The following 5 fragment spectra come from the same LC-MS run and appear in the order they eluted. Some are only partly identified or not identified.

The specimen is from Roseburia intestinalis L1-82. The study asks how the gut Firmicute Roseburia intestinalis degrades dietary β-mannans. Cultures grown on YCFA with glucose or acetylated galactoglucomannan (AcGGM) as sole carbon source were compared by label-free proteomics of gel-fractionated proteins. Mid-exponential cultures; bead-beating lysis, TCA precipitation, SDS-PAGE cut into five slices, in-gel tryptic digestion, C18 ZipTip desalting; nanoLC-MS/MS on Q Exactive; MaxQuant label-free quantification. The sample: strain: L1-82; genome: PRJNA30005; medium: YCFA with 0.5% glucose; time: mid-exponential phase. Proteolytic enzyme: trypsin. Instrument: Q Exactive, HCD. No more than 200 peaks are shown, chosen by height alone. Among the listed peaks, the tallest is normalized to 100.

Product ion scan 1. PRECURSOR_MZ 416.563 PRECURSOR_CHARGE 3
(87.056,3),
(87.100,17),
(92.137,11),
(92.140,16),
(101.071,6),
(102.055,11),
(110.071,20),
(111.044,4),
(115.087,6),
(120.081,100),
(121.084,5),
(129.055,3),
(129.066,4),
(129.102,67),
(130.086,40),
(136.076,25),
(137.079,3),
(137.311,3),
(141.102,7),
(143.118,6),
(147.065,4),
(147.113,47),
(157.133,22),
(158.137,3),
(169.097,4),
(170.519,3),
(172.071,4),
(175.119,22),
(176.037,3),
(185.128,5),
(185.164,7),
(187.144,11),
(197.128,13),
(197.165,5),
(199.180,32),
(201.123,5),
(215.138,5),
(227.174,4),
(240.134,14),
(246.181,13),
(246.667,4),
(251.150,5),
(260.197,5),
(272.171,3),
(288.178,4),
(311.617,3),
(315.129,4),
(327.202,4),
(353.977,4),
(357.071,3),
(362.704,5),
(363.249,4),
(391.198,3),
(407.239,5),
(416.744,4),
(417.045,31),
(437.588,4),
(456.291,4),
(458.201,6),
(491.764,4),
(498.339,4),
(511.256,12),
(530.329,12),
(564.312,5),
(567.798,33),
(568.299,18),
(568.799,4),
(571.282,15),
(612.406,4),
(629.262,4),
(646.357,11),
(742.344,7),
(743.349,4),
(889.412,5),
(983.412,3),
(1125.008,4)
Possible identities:
- IIRDADGNFVK (fairly confident, 85%)
- something unlisted (doubtful, 15%)
Mods: none
Calculated monoisotopic mass: 1246.6670 Da
Explained intensity: 48%
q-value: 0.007
Precursor neutral mass: 1246.667 Da
Stretches of unproven order: R3-D6, G7-N8
Labelled peaks: 87.056 [N immonium], 120.081 [F immonium], 121.084 [F immonium iso1], 129.102 [y_1-18], 130.086 [y_1-17], 147.113 [y_1], 197.128 [y_3^2], 199.180 [a_2], 227.174 [b_2], 246.181 [y_2], 458.201 [internal-RDAD], 511.256 [y_9^2], 564.312 [y_5], 567.798 [y_10^2], 568.299 [y_10^2 iso1], 568.799 [y_10^2 iso2]

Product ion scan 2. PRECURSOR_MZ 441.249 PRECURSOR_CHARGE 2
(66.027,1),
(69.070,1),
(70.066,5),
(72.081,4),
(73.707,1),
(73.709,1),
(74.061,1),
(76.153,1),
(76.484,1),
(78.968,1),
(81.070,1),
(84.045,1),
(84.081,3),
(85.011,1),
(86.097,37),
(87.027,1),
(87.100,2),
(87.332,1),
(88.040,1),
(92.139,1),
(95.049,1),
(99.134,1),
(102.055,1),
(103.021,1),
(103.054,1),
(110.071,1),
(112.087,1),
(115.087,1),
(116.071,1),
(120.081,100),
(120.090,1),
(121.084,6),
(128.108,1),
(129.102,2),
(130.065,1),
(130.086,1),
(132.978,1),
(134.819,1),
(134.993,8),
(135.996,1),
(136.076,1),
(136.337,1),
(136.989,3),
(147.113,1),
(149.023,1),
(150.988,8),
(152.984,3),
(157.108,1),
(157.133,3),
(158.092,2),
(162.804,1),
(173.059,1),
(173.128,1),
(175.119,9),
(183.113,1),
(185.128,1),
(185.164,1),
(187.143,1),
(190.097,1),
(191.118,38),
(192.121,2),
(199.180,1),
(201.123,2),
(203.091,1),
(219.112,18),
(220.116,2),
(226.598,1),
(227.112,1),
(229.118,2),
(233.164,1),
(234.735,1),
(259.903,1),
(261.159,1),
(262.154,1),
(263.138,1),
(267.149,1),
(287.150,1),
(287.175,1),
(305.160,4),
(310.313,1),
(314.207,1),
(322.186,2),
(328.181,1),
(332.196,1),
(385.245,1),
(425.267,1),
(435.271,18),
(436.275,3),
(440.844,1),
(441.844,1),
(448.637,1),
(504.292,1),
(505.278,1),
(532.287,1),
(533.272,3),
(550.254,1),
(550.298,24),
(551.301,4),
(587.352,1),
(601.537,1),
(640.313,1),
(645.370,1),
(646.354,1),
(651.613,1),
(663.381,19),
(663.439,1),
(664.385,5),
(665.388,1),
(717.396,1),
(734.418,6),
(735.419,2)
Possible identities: no confident match
Precursor neutral mass: 880.483 Da

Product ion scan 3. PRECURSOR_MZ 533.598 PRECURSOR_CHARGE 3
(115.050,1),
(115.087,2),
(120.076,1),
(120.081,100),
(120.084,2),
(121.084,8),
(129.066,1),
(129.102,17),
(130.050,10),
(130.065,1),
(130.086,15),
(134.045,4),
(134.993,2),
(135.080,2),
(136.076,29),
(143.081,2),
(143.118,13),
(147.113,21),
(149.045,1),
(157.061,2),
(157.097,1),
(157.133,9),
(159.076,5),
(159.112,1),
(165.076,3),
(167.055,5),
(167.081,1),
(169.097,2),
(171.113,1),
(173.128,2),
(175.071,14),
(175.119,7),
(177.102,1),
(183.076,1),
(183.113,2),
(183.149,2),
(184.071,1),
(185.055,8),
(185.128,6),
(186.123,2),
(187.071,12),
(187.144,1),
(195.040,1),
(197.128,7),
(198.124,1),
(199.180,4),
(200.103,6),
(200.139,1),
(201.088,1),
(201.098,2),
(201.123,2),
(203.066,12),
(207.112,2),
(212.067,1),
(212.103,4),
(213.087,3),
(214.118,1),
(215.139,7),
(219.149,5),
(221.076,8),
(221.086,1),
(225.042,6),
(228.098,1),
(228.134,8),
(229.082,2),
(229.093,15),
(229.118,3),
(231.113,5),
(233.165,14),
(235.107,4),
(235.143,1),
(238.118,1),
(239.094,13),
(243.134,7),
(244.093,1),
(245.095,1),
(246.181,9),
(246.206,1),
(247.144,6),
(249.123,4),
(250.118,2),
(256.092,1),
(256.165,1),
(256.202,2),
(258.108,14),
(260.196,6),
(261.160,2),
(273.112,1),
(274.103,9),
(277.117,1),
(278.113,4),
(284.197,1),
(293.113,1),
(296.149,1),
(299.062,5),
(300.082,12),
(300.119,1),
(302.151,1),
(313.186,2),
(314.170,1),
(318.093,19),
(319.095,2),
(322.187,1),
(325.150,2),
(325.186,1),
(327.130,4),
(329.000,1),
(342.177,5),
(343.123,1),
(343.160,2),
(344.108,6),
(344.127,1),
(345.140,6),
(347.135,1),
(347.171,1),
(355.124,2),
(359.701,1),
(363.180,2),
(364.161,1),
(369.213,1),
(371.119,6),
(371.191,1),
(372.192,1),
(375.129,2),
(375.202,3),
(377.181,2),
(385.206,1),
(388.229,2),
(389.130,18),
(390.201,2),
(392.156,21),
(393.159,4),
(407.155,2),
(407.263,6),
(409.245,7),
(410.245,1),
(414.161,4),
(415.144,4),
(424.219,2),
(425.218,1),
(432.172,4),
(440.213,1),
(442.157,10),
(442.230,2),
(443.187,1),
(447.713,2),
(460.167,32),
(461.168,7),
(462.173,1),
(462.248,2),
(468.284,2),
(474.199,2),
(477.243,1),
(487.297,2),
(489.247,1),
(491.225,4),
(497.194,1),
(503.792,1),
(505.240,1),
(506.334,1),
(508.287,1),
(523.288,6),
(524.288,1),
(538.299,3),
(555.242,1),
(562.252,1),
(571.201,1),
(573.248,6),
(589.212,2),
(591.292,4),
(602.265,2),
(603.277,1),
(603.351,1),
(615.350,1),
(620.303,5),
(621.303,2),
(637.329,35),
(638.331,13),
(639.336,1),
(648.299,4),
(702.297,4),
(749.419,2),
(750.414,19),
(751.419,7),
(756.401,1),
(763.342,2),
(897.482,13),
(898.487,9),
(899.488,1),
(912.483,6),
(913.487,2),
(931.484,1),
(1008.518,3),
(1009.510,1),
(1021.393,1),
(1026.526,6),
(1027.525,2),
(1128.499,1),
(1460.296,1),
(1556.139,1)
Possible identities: not identified
Precursor neutral mass: 1597.772 Da

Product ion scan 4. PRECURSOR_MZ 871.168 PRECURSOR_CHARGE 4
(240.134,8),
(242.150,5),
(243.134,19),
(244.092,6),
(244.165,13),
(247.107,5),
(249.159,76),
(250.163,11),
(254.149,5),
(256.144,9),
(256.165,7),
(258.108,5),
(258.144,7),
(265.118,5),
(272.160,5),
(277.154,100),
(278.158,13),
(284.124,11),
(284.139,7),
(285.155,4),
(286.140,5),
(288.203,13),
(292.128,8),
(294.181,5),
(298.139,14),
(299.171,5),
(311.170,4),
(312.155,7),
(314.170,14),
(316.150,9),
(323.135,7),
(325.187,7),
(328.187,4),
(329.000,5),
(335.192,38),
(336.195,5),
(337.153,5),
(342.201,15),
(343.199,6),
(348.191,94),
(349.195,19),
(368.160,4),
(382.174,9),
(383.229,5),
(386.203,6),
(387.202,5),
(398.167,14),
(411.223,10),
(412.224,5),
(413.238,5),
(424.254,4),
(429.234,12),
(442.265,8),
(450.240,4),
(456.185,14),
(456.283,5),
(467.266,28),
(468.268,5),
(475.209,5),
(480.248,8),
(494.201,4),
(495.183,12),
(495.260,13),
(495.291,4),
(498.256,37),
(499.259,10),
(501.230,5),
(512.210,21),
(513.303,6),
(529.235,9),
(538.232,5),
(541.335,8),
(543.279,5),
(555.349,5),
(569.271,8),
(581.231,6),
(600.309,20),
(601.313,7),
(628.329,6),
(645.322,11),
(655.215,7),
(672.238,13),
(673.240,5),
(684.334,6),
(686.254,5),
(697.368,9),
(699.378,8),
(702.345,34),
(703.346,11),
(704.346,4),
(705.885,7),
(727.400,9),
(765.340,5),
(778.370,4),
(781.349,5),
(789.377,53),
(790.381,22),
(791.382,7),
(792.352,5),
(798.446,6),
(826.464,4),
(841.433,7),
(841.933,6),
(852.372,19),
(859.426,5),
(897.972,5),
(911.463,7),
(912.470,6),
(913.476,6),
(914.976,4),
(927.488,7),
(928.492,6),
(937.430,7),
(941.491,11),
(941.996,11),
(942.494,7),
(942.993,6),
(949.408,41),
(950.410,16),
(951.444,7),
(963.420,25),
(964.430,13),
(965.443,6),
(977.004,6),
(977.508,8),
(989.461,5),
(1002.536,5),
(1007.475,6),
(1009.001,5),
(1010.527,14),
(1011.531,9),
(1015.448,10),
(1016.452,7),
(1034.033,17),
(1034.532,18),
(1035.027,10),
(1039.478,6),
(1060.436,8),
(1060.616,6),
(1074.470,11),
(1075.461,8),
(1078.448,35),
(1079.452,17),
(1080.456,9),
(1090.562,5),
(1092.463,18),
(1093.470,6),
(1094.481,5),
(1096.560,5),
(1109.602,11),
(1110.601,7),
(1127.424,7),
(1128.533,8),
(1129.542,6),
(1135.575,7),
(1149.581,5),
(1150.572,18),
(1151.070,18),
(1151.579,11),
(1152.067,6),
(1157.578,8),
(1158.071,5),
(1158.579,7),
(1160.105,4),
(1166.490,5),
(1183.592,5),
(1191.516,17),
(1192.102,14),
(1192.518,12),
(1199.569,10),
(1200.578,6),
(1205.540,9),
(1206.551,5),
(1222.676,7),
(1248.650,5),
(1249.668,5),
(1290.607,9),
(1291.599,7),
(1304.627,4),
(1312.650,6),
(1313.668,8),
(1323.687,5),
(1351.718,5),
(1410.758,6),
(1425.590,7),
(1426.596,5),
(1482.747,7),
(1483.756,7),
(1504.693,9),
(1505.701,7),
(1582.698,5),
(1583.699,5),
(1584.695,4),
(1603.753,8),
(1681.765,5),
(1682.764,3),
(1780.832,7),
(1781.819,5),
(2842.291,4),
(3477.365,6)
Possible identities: unidentified
Precursor neutral mass: 3480.643 Da

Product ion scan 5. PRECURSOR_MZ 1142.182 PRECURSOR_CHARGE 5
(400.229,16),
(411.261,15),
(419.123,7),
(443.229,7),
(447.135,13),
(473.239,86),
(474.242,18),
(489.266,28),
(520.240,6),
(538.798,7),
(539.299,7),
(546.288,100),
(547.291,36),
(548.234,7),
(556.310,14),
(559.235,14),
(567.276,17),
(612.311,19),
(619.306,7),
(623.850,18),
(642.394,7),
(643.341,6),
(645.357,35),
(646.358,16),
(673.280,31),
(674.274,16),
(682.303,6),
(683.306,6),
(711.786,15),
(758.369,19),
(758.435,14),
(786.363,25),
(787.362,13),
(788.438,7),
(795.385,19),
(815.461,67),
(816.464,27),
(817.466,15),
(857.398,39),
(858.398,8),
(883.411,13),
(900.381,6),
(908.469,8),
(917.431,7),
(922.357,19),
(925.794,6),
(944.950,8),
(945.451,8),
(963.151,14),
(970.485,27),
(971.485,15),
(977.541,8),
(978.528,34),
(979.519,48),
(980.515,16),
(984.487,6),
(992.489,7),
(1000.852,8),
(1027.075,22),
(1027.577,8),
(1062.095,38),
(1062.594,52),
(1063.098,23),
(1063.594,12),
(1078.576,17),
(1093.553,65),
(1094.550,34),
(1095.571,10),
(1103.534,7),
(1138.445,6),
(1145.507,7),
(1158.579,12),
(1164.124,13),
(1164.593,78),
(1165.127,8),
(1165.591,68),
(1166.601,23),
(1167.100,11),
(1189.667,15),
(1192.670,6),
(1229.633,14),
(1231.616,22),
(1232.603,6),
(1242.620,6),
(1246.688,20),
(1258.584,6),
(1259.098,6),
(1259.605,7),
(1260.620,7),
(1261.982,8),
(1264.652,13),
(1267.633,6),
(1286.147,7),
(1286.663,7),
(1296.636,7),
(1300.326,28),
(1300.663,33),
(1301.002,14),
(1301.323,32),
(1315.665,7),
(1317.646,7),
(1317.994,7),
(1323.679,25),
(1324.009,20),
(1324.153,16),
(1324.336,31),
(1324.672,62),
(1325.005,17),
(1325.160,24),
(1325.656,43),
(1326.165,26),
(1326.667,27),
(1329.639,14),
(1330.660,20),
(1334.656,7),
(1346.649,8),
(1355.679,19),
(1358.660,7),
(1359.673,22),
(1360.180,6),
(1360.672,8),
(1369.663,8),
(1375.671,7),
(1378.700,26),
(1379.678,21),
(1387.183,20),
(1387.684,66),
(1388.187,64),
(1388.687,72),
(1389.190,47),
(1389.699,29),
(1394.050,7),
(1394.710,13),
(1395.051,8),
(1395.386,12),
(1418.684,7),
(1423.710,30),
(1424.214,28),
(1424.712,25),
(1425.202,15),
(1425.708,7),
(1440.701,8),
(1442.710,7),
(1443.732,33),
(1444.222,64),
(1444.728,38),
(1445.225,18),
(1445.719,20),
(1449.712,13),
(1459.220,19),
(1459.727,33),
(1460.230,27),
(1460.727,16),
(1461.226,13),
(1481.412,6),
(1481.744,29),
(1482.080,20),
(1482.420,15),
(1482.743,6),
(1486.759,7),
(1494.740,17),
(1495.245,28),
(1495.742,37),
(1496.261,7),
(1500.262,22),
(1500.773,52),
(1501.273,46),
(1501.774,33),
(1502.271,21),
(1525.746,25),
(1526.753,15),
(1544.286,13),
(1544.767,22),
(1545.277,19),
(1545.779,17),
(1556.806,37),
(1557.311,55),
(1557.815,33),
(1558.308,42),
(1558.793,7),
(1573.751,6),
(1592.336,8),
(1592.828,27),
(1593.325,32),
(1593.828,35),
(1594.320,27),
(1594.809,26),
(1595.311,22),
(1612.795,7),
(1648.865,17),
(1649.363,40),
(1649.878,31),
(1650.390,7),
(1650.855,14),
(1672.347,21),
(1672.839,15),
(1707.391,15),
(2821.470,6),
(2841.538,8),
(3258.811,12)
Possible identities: none found
Precursor neutral mass: 5705.874 Da